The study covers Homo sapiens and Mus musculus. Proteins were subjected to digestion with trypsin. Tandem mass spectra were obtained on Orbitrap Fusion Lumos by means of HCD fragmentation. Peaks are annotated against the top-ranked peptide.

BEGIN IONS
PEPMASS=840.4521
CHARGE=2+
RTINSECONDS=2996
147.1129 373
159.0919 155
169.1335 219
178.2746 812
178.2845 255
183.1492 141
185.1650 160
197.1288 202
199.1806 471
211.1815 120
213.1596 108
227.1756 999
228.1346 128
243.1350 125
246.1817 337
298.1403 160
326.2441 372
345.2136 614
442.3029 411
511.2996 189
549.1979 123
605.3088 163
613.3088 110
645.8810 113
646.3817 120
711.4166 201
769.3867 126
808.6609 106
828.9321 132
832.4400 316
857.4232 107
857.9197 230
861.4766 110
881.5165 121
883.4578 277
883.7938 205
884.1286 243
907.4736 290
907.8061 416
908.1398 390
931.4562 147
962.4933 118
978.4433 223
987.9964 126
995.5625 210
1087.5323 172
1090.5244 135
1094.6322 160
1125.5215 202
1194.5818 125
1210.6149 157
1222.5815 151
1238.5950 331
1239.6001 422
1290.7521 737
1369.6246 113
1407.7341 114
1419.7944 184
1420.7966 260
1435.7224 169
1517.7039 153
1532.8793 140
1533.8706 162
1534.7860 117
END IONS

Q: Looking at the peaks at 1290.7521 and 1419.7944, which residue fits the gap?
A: They sit 129.0423 apart, and that matches glutamate (E) (residue mass 129.0426).

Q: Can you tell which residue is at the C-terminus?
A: Lysine, K.

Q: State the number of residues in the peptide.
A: 15 residues in total.

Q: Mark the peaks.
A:
y1 +K 147.1129
y2 +V 246.1817
y4 +HQ 511.2996
y6 +SI 711.4166
y8 +AV 881.5165
y9 +N 995.5625
y10 +V 1094.6322
y12 +PV 1290.7521
y12++ 645.8810
y13 +E 1419.7944
y14 +I 1532.8793
b2-CH4SO 197.1288
y12++ M+1 646.3817
y13 M+1 1420.7966
y14 M+1 1533.8706

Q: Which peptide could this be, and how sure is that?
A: M[Oxidation]IEPVVNAVSIHQVK - 0.90

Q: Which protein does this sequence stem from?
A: Phosphatidylinositol 4-kinase beta (PI4KB, Q9UBF8, Homo sapiens), residues 609 to 623; it is shared, with other genes numbering 1.